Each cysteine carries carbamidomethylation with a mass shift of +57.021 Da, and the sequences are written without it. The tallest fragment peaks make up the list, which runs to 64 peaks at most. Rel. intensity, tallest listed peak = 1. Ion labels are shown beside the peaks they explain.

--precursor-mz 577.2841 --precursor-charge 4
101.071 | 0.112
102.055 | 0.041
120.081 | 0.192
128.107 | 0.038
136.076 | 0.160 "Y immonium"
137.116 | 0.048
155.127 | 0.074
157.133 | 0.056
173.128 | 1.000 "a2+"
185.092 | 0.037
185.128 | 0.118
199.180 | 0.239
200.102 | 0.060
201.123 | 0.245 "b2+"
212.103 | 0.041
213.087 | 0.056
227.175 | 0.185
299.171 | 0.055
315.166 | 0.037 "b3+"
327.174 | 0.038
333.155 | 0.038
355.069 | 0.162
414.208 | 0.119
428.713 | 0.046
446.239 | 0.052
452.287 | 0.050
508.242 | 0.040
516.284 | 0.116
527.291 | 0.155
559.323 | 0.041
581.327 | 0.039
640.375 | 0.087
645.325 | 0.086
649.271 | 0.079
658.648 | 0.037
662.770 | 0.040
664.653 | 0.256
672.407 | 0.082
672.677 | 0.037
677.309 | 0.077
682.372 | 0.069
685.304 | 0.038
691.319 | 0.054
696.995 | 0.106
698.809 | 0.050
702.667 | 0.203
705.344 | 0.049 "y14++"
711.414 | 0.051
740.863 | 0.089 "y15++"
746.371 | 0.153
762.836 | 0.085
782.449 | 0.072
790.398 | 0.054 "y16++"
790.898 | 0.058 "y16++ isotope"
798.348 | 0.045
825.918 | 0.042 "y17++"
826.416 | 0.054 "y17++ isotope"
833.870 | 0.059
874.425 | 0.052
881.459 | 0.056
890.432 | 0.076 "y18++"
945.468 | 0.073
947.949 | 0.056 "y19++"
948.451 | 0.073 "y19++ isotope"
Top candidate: SINPDEAVAYGAAVQAAVLM(+15.99)GDK
Estimated confidence: 90%
Modified residues: oxidation on M20; Elemental formula: C99H160N26O35S; Error: -8.1 ppm; Intensity explained: 32%; Measured neutral mass: 2305.107 Da; Order not fixed by the main ion series: S1-I2, Y10-K23

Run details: Species sampled: Homo sapiens. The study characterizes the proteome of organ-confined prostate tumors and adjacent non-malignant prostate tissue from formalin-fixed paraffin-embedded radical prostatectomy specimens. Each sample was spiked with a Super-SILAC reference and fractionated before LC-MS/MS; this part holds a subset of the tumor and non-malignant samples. Recorded for this sample: material: prostate tissue (FFPE radical prostatectomy); extract: whole cell protein extract, SAX fractionated; method: Super-SILAC spike-in reference, Q Exactive. Protein digestion was performed with trypsin. Method used for fragmentation: HCD.